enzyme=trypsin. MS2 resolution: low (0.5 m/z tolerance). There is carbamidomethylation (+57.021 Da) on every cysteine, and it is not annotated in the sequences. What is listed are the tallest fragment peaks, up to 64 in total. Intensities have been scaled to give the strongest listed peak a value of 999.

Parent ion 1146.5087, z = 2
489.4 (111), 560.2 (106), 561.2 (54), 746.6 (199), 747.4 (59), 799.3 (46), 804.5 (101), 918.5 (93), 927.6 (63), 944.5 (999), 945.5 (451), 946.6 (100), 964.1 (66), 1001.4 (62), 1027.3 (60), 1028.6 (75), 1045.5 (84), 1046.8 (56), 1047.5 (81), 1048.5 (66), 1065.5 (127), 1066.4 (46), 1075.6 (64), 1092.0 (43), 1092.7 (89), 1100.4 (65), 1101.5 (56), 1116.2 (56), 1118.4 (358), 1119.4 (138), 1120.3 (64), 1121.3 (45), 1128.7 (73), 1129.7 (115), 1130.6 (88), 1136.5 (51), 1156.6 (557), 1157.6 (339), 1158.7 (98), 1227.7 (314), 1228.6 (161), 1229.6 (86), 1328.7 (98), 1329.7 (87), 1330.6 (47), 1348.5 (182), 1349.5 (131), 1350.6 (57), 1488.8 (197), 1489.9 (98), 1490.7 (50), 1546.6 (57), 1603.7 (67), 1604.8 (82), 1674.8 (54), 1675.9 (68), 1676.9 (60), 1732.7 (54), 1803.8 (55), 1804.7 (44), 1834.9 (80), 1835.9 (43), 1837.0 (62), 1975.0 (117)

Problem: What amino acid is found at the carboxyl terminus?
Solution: Arginine (R)

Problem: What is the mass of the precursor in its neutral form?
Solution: It comes to 2291.003 Da, via (m/z − 1.00728) × 2.

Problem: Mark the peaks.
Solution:
489.4 → y4
560.2 → y5 +A
746.6 → y6 +W
944.5 → y8 +PT
1156.6 → y10 +PD
1227.7 → y11 +A
1328.7 → y12 +T
1488.8 → y13 +C
1603.7 → y14 +D
1674.8 → y15 +A
1834.9 → y16 +C
1075.6 → y19++ +SEV
804.5 → b8
1065.5 → b10 +CT
1136.5 → b11 +A
1348.5 → b13 +PD
1546.6 → b15 +PT
1732.7 → b16 +W
1803.8 → b17 +A
927.6 → y8-NH3
1047.5 → b10-H2O
1118.4 → b11-H2O
747.4 → y6 M+1
945.5 → y8 M+1
1048.5 → b10-H2O M+1
1066.4 → b10 M+1
1119.4 → b11-H2O M+1
1157.6 → y10 M+1
1228.6 → y11 M+1
1329.7 → y12 M+1
1349.5 → b13 M+1
1489.9 → y13 M+1
1604.8 → y14 M+1
1675.9 → y15 M+1
1804.7 → b17 M+1
1835.9 → y16 M+1

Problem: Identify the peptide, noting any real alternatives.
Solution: AASEVCADCTAPDPTWASINR 99%

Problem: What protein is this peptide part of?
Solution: Arf-GAP domain-containing protein (A0A8W8KC85), residues 39 to 59 (shared; other genes: 6).

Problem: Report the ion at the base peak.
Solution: The peak at m/z 944.5 belongs to y8, i.e. the last 8 residues (PTWASINR), charge 1+.

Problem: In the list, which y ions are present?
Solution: y4, y5, y6, y8, y10, y11, y12, y13, y14, y15, y16 and y19.

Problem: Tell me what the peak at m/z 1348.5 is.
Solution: Peak at m/z 1348.5, assigned b13: the first 13 residues (AASEVCADCTAPD), charge 1+.